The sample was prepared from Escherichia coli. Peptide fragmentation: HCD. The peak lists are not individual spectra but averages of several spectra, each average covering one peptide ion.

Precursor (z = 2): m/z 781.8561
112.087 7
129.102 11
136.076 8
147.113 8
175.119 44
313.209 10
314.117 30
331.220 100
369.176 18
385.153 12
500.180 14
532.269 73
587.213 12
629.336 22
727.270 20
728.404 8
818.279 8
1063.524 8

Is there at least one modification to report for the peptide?
Modified: yes (cyclised carbamidomethylation on C1 and carbamidomethylation on C7).

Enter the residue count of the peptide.
Residue count: 14.

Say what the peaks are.
175.12	y1 +R
331.22	y2 +R
1063.52	y9
532.27	y9++
314.12	b3 +C[Pyro-carbamidomethyl]AV
385.15	b4 +A
500.18	b5 +D
587.21	b6 +S
818.28	b8 +C[Carbamidomethyl]A
313.21	y2-H2O
629.34	y5-NH3
728.40	y6-NH3
112.09	imm(R-NH3)

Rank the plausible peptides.
C[Pyro-carbamidomethyl]AVADSC[Carbamidomethyl]AVSIDRR (high, 99%)

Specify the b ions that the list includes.
b3, b4, b5, b6 and b8.

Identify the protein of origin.
Uncharacterized protein YgeY (ygeY, P65807), residues 252 to 265.

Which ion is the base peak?
The signal at m/z 331.220 is annotated y2: the last 2 residues (RR), charge 1+.